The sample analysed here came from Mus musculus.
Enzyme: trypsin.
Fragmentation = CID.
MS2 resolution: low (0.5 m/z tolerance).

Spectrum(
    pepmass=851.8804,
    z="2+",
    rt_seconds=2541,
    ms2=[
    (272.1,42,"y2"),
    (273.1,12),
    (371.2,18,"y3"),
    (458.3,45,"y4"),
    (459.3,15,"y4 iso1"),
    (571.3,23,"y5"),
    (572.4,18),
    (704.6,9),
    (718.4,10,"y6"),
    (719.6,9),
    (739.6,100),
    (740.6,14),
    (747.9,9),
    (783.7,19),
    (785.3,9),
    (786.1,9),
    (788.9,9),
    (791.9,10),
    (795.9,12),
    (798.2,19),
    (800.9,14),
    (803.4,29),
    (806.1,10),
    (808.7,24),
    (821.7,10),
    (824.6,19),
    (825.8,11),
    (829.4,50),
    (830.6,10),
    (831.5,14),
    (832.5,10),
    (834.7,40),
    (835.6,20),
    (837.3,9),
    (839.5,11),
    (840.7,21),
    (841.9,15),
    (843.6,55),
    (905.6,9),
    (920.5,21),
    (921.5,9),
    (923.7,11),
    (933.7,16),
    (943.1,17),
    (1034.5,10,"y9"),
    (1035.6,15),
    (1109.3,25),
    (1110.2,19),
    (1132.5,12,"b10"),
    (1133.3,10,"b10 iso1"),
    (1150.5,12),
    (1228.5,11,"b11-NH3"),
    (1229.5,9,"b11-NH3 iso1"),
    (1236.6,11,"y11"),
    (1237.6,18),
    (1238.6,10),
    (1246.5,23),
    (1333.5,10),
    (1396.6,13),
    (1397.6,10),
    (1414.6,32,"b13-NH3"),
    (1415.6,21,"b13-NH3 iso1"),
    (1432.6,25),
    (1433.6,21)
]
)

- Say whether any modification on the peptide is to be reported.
  None to report.

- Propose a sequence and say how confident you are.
  YDSTSDDSNFLSVPR
Est. probability: 0.99